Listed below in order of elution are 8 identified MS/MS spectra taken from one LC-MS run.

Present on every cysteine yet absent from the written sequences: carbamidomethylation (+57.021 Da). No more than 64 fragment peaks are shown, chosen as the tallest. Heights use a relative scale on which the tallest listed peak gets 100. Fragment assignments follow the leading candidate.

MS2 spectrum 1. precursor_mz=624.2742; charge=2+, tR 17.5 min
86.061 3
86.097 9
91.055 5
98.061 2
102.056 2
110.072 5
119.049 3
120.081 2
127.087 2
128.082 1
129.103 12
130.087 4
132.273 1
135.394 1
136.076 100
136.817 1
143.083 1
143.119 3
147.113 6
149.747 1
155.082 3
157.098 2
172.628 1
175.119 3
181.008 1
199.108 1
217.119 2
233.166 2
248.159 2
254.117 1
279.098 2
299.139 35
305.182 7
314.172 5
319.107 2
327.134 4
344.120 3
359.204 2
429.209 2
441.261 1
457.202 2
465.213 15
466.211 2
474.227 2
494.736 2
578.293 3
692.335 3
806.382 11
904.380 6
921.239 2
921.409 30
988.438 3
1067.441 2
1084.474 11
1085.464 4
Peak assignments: 147.113 y1, 248.159 y2, 305.182 y3, 465.213 y4, 578.293 y5, 692.335 y6, 806.382 y7, 921.409 y8, 1084.474 y9, 327.134 b2, 129.103 y1-H2O, 130.087 y1-NH3, 904.380 y8-NH3, 1067.441 y9-NH3, 299.139 a2, 279.098 YD internal, 319.107 CGT internal, 344.120 DNN internal, 457.202 DNNL internal, 86.097 Imm-L/I, 136.076 Imm-Y
ID: YYDNNLCGTK (0.99)
Modifications: only the fixed ones; Cleavages seen: 9 of 9; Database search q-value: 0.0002

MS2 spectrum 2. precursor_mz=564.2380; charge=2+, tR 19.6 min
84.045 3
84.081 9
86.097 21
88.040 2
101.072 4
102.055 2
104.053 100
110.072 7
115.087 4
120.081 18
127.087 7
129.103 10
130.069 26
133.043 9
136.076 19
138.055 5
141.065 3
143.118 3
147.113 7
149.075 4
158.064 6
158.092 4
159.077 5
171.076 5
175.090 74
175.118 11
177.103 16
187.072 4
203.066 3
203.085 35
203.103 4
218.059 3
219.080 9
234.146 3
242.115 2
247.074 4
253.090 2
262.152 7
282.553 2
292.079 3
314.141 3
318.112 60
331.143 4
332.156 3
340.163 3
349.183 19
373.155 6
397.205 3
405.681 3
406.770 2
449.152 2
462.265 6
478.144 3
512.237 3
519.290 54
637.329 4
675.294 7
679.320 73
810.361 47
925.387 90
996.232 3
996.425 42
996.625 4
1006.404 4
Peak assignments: 175.118 y1, 262.152 y2, 349.183 y3, 462.265 y4, 519.290 y5, 679.320 y6, 340.163 y6(2+), 810.361 y7, 405.681 y7(2+), 925.387 y8, 996.425 y9, 203.085 b2, 318.112 b3, 449.152 b4, 158.092 y1-NH3, 332.156 y3-NH3, 175.090 a2, 159.077 AD-CO internal, 187.072 AD internal, 218.059 CG internal, 219.080 DM-CO internal, 247.074 DM internal, 292.079 MC internal, 331.143 CGL internal, 478.144 ADMC internal, 86.097 Imm-L/I, 88.040 Imm-D, 104.053 Imm-M, 133.043 Imm-C(cam)
ID: MADMCGLSSR (0.99)
Modifications: only the fixed ones; Cleavages seen: 9 of 9; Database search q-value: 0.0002

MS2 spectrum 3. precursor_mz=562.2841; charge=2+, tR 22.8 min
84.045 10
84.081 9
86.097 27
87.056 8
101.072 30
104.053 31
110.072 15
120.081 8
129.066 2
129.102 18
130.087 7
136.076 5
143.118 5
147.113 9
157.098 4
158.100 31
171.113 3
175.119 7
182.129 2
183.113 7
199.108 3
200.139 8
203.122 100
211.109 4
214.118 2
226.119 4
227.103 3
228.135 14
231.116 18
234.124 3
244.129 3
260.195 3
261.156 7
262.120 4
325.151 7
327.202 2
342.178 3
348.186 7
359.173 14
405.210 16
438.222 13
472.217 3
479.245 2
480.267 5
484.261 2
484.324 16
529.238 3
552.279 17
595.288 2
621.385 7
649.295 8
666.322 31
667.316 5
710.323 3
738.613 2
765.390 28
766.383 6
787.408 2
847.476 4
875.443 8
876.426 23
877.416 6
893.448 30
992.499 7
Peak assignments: 147.113 y1, 261.156 y2, 348.186 y3, 405.210 y4, 552.279 y5, 666.322 y6, 765.390 y7, 893.448 y8, 231.116 b2, 359.173 b3, 129.102 y1-H2O, 130.087 y1-NH3, 244.129 y2-NH3, 649.295 y6-NH3, 325.151 y6-NH3(2+), 875.443 y8-H2O, 876.426 y8-NH3, 438.222 y8-H2O(2+), 203.122 a2, 200.139 VQ-CO internal, 214.118 VN internal, 228.135 VQ internal, 234.124 NF-CO internal, 262.120 NF internal, 327.202 VQV internal, 342.178 QVN internal, 84.045 Imm-Q-NH3, 84.081 Imm-K-NH3, 87.056 Imm-N, 101.072 Imm-Q, 104.053 Imm-M, 120.081 Imm-F
ID: MVQVNFGSNK (0.99)
Modifications: none; Cleavages seen: 8 of 9; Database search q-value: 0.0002

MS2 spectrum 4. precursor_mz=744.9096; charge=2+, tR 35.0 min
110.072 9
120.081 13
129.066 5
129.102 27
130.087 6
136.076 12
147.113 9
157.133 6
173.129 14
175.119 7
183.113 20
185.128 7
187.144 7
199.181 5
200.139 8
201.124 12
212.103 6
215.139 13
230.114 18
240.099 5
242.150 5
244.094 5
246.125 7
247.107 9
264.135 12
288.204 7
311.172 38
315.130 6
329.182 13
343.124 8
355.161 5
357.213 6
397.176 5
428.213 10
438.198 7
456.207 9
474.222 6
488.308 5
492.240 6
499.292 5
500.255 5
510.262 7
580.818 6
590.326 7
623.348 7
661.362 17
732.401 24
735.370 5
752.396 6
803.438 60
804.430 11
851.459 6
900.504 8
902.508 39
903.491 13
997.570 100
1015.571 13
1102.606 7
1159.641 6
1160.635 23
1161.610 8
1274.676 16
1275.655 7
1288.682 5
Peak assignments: 175.119 y1, 590.326 y5, 661.362 y6, 732.401 y7, 803.438 y8, 902.508 y9, 1159.641 y12, 1274.676 y13, 215.139 b2, 474.222 b5, 997.570 y10-H2O, 499.292 y10-H2O(2+), 456.207 b5-H2O, 187.144 a2, 242.150 VAA internal, 357.213 GSLV internal
ID: ITDGSLVAAATLSNR (0.99)
Modifications: none; Cleavages seen: 9 of 14; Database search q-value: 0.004
Probable co-eluting peptide: VTQYPNANLLEVK, 2+, precursor 744.91. Ions: 147.113 y1, 201.124 b2, 329.182 b3, 488.308 y4, 1160.635 y10, 1288.682 y11

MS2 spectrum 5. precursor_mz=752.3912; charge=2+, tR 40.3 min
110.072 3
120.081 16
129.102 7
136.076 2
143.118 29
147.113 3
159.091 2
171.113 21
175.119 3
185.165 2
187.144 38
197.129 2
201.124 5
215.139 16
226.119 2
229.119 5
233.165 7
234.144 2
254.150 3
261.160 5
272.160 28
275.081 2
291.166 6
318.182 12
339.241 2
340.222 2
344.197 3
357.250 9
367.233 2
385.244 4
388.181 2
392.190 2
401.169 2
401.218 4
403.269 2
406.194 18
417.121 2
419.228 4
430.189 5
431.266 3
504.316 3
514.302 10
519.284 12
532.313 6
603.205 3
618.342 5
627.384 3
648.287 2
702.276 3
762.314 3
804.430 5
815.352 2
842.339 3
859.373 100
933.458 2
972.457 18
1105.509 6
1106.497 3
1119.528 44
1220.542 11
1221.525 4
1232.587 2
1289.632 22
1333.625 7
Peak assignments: 175.119 y1, 762.314 y6, 859.373 y7, 430.189 y7(2+), 972.457 y8, 1119.528 y9, 1289.632 y11, 215.139 b2, 272.160 b3, 385.244 b4, 532.313 b5, 842.339 y7-NH3, 197.129 b2-H2O, 254.150 b3-H2O, 367.233 b4-H2O, 514.302 b5-H2O, 627.384 b6-H2O, 187.144 a2, 357.250 a4, 504.316 a5, 143.118 IG-CO internal, 171.113 IG internal, 233.165 IF-CO internal, 261.160 IF internal, 318.182 GIF internal, 431.266 IGIF internal, 120.081 Imm-F
ID: TIGIFIPNECSPR (0.90)
Modifications: only the fixed ones; Cleavages seen: 7 of 12; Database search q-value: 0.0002

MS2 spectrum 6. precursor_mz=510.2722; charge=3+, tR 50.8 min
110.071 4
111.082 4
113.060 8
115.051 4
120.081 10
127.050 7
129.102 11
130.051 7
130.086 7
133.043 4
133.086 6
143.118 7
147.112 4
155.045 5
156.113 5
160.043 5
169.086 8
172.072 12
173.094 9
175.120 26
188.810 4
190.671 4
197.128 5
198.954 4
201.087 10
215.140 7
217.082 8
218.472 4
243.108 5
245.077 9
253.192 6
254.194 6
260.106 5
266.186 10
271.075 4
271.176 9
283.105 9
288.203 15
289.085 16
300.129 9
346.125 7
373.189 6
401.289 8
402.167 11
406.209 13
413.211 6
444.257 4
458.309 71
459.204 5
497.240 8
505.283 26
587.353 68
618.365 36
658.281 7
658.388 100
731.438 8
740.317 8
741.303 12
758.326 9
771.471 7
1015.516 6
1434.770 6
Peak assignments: 175.120 y1, 288.203 y2, 401.289 y3, 458.309 y4, 587.353 y5, 658.388 y6, 771.471 y7, 172.072 b2, 300.129 b3, 413.211 b4, 758.326 b7, 271.176 y2-NH3, 155.045 b2-NH3, 283.105 b3-NH3, 497.240 b5-NH3, 740.317 b7-H2O, 741.303 b7-NH3, 173.094 AE-CO internal, 197.128 LT-H2O internal, 201.087 AE internal, 215.140 LT internal, 217.082 TD internal, 243.108 NQ internal, 245.077 DE internal, 346.125 TDE internal
ID: GNQLTDEIAEGLLR (0.99)
Modifications: none; Cleavages seen: 10 of 13; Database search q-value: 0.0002

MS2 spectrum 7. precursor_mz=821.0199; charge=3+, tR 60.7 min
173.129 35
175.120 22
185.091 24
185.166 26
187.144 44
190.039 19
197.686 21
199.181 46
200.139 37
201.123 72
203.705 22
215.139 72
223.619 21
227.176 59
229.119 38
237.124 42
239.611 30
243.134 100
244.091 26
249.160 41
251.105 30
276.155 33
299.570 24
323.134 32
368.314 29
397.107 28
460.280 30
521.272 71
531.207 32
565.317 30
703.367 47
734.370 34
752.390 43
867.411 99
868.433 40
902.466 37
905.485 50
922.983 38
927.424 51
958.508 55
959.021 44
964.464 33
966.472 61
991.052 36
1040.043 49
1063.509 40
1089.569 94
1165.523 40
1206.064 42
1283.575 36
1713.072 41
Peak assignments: 276.155 y2, 460.280 y4, 752.390 y6, 867.411 y7, 966.472 y8, 243.134 b2, 734.370 y6-H2O, 215.139 a2
ID: IEM(+15.99)WDNEDLADM(+15.99)VDYEALEK (0.85)
Modifications: oxidation on M3 and oxidation on M12; Cleavages seen: 6 of 19; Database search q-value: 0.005

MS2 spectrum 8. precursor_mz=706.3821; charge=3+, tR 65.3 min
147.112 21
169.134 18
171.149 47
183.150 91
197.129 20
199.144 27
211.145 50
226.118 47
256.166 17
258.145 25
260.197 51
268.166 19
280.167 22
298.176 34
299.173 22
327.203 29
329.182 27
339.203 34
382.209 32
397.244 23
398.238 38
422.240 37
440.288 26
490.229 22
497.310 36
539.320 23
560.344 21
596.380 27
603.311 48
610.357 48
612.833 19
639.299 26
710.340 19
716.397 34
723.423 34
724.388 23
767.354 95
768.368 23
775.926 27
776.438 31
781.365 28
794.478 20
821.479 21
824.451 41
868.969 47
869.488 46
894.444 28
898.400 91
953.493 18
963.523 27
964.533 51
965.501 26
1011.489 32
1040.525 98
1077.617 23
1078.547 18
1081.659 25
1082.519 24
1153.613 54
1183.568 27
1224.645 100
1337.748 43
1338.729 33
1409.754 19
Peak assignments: 147.112 y1, 639.299 y5, 710.340 y6, 767.354 y7, 898.400 y8, 1011.489 y9, 1082.519 y10, 1183.568 y11, 199.144 b2, 327.203 b4, 440.288 b5, 497.310 b6, 596.380 b7, 821.479 b9, 329.182 y3-H2O, 171.149 a2, 299.173 AGIG internal, 339.203 PQI internal, 382.209 GVPQ internal
ID: VVAGIGVPQITAIMGAYEEAK (0.99)
Modifications: none; Cleavages seen: 14 of 20; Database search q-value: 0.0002

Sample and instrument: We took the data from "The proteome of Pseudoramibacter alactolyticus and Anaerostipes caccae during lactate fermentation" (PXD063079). Species in the dataset: Anaerostipes caccae and Pseudoramibacter alactolyticus. Mid-exponential cell pellets lysed by bead beating in deoxycholate/B-PER, TCA precipitation, reduction/alkylation, trypsin digestion, C18 tip cleanup; label-free nanoLC-MS/MS on Q Exactive, C18, positive mode, Top10 DDA. The sample: material: cells; time: mid-exponential phase. Proteolysis: trypsin. Run on Q Exactive, fragmented with HCD.